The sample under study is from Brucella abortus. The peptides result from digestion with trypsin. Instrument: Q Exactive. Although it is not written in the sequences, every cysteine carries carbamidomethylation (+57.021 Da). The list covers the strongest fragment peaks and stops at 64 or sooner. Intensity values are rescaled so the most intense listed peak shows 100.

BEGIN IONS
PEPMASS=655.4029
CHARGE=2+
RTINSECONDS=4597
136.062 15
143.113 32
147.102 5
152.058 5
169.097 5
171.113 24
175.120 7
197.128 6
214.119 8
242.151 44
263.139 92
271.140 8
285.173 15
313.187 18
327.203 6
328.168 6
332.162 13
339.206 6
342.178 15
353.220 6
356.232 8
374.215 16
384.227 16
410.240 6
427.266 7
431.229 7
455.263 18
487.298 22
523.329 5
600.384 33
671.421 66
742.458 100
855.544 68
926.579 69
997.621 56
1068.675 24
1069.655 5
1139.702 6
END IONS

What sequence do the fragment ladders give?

With m/z 655.4029 and charge 2+, the precursor has a neutral mass of 1308.791 Da.

The y ions, taken from the C-terminus, build up from water plus a proton (19.018):
y1 175.120: +156.102 = R
y3 374.215: +199.095 = a gap that may be A + Q (this step gives no order)
y4 487.298: +113.083 = L/I
y5 600.384: +113.086 = L/I
y6 671.421: +71.037 = A
y7 742.458: +71.037 = A
y8 855.544: +113.086 = L/I
y9 926.579: +71.035 = A
y10 997.621: +71.042 = A
y12 1139.702: +142.081 = maybe A + A
The last y ion falls 170.10 short of MH+, which corresponds to a gap that may be A + V, or G + L/I (this step gives no order)

b ions: N-terminus first, starting mass one proton (1.007):
b2 171.113: +170.106 = a gap that may be A + V, or G + L/I (this step gives no order)
b3 242.151: +71.038 = A
b4 313.187: +71.036 = A
b5 384.227: +71.040 = A
b6 455.263: +71.036 = A

These singly charged ions give only part of the sequence: [gap 170.106]AAAALAALL[gap 199.095]R. Read L as L or I.

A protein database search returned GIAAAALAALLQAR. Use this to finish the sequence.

The gap of 170.106 is GI, calculated 170.106.
The gap of 199.095 is QA, calculated 199.096.
Peptide mass: 1308.788 Da (calculated).

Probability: 99%
Peaks accounted for: 742.458 (y7) | 926.579 (y9) | 855.544 (y8) | 671.421 (y6) | 997.621 (y10) | 242.151 (b3) | 600.384 (y5) | 171.113 (b2) | 487.298 (y4) | 455.263 (b6) | 313.187 (b4) | 374.215 (y3) | 384.227 (b5) | 214.119 (internal-AAA) | 356.232 (a5) | 175.120 (y1) | 427.266 (a6) | 327.203 (internal-IAAA) | 1139.702 (y12)